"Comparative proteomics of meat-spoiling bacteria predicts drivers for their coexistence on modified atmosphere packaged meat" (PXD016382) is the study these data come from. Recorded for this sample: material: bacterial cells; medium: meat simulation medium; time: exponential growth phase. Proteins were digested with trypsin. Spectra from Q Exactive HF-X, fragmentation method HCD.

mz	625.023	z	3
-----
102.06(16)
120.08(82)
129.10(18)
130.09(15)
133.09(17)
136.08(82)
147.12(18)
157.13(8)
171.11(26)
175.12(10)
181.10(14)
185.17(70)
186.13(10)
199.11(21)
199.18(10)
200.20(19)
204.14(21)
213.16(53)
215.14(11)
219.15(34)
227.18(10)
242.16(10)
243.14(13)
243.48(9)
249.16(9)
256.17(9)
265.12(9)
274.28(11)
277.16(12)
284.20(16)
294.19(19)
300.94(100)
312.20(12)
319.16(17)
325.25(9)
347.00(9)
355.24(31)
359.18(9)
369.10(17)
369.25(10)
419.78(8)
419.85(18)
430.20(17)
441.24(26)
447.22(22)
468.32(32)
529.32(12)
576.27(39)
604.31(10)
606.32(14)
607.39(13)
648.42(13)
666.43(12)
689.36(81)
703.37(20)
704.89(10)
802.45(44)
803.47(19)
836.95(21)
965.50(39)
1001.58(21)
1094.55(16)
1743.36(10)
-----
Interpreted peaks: 147.12 [y(1) +K], 204.14 [y(2) +G], 319.16 [y(3) +N[Deamidated]], 447.22 [y(4) +Q], 576.27 [y(5) +E], 689.36 [y(6) +L], 802.45 [y(7) +I], 965.50 [y(8) +Y], 1094.55 [y(9) +E], 703.37 [y(12)^2 +PTL], 213.16 [b(2) +IV], 284.20 [b(3) +A], 355.24 [b(4) +A], 468.32 [b(5) +L], 666.43 [b(7) +PT], 129.10 [y(1)-18], 130.09 [y(1)-17], 186.13 [y(2)-18], 430.20 [y(4)-17], 648.42 [b(7)-18], 185.17 [a(2)], 171.11 [VA internal], 181.10 [PT-18 internal], 199.11 [PT internal], 199.18 [IL-28 internal], 215.14 [TL internal], 227.18 [IL internal], 243.14 [LE internal], 249.16 [YI-28 internal], 256.17 [AAL internal], 277.16 [YI internal], 294.19 [LPT-18 internal], 312.20 [LPT internal], 441.24 [PTLE internal], 102.06 [immonium E], 136.08 [immonium Y]
Best match: IVAALPTLEYILEQN[Deamidated]GK
How sure: low
Next best: IVAALPTIEYILEQN[Deamidated]GK [low]
The I/L forms fit the peaks equally well.
Precursor neutral mass: 1872.047 Da